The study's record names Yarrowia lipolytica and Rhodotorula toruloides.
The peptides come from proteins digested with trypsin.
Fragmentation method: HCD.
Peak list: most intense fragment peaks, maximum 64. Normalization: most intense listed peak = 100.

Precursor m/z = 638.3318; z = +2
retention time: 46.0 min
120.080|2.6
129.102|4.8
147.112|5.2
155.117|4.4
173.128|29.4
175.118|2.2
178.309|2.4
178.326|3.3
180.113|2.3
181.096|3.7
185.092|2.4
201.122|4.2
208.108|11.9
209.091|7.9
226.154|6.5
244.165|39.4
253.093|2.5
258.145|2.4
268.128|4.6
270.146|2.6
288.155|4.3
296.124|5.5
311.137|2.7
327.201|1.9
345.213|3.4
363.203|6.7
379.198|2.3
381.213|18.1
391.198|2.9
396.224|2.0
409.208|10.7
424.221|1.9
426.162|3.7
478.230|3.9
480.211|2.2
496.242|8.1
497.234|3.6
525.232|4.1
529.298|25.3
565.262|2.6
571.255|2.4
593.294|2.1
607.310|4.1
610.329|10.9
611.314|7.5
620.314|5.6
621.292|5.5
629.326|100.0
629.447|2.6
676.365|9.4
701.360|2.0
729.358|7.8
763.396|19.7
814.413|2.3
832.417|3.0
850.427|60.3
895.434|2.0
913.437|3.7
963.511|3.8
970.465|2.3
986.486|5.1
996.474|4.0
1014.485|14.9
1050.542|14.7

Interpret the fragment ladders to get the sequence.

The neutral mass of the precursor (m/z 638.3318, 2+) is 1274.649 Da.

The y ions, taken from the C-terminus, build up from water plus a proton (19.018):
y1 147.112: +128.094 = K
y2 244.165: +97.053 = P
y3 345.213: +101.048 = T
y5 529.298: +184.085 = a gap that fits P + S (order open)
y6 676.365: +147.067 = F
y7 763.396: +87.031 = S
y8 850.427: +87.031 = S
y9 963.511: +113.084 = L/I
y10 1050.542: +87.031 = S
What remains between the final y ion and the whole peptide (MH+)? 225.11 = a gap that fits P + Q (order open)

The steps fix [225.11]SLSSF[184.085]TPK, where a mass stands for residues that they leave open. L is written for L/I.

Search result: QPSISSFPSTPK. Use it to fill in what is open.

- QP: calculated 225.111, observed 225.11
- PS: calculated 184.085, observed 184.085
Whole peptide: calculated 1274.651 Da, measured 1274.649.

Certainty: secure
Matched peaks: 629.326: precursor-H2O²⁺; 850.427: y8; 244.165: y2; 173.128: int SI-CO; 529.298: y5; 763.396: y7; 1014.485: b10-H2O; 1050.542: y10; 208.108: b2-H2O; 409.208: b4-NH3; 676.365: y6; 496.242: b5-NH3; 209.091: b2-NH3; 729.358: b7-H2O; 226.154: y2-H2O; 296.124: b3-NH3; 147.112: y1; 129.102: y1-H2O; 288.155: int SIS; 201.122: int SI; 963.511: y9; 913.437: b9-H2O; 345.213: y3; 832.417: y8-H2O; 270.146: int SIS-H2O; 120.080: F immonium; 185.092: int PS; 327.201: y3-H2O